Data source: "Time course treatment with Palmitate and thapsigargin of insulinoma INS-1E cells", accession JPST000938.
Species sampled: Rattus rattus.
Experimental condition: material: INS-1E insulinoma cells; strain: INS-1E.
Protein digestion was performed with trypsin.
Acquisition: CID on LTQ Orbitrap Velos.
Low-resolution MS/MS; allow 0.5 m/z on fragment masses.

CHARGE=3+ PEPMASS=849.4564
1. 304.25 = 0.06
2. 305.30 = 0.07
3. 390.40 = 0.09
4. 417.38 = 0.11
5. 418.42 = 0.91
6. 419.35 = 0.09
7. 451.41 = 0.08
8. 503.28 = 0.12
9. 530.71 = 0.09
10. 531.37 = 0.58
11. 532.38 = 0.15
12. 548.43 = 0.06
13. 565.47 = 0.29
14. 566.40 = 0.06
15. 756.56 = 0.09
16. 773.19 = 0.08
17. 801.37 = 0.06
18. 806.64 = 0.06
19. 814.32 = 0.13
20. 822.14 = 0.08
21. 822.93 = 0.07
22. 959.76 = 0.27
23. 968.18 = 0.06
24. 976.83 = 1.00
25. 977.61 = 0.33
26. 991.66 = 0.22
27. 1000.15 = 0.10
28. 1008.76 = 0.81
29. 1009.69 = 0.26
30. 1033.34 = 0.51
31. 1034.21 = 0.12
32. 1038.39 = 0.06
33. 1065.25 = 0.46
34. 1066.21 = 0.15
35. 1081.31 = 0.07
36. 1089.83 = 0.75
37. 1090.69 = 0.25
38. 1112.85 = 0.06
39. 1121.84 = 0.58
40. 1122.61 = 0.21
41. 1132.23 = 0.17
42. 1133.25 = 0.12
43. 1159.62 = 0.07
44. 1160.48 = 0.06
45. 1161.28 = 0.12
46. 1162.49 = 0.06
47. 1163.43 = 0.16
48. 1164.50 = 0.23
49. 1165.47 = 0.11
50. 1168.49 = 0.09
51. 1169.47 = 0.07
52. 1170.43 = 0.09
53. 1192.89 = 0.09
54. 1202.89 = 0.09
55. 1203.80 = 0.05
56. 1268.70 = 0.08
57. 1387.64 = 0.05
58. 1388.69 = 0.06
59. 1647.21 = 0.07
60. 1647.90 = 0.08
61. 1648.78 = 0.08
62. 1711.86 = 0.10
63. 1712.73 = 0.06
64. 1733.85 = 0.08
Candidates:
#1 (itraq8)-LLPQVM(ox)YLDGYDRD(-h2o)NK(itraq8) (low, 55%)
#2 (itraq8)-LLPQVM(ox)YLD(-h2o)GYDRDNK(itraq8) (very low, 20%)
#3 (itraq8)-LLPQVM(ox)YLDGYD(-h2o)RDNK(itraq8) (very low, 15%)
These differ only in where the modification sits.
From protein: Acidic leucine-rich nuclear phosphoprotein 32 family member A (Anp32a, P49911); Measured neutral mass: 2545.347 Da
Peak annotations (first sequence): 390.40 = a1+; 418.42 = b1+; 419.35 = b1+ 13C; 451.41 = y1+; 531.37 = b2+; 532.38 = b2+ 13C; 548.43 = y2-NH3+; 565.47 = y2+; 566.40 = y2+ 13C; 756.56 = b4+; 773.19 = y10++; 991.66 = b14++; 1008.76 = y14++; 1065.25 = y15++; 1268.70 = y8+